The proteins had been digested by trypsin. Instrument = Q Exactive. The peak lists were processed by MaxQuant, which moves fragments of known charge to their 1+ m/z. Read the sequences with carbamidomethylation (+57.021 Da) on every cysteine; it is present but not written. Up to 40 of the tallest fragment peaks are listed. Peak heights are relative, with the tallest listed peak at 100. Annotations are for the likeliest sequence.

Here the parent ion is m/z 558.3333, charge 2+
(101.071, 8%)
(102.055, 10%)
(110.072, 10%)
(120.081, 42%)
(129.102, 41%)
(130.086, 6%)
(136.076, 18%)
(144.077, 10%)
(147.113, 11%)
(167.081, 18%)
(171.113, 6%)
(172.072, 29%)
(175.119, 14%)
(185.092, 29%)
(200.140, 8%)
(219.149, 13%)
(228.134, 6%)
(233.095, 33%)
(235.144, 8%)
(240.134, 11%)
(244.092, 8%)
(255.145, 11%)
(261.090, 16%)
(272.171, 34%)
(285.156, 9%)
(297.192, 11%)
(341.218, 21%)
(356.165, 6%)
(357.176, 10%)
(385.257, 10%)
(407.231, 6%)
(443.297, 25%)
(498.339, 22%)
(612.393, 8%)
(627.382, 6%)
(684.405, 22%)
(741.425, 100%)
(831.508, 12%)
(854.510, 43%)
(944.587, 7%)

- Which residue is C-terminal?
  Lysine, written K.

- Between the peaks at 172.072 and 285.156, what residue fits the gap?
  The separation is 113.084, consistent with leucine or isoleucine (L/I) at residue mass 113.084.

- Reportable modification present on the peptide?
  Yes, namely carbamylation on the N-terminus.

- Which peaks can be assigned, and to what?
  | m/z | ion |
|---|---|
| 147.113 | y1 +K |
| 443.297 | y4 +PAK |
| 831.508 | y7 +FQL |
| 944.587 | y8 +L |
| 172.072 | b1 +(carb)-Q |
| 285.156 | b2 +L |
| 129.102 | y1-H2O |
| 130.086 | y1-NH3 |
| 144.077 | a1 |
| 297.192 | int PAK |
| 101.071 | Q immonium |
| 120.081 | F immonium |

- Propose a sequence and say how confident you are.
  (carb)-QLFQLPAKK
Chance of being right: 0.90
Next best: none close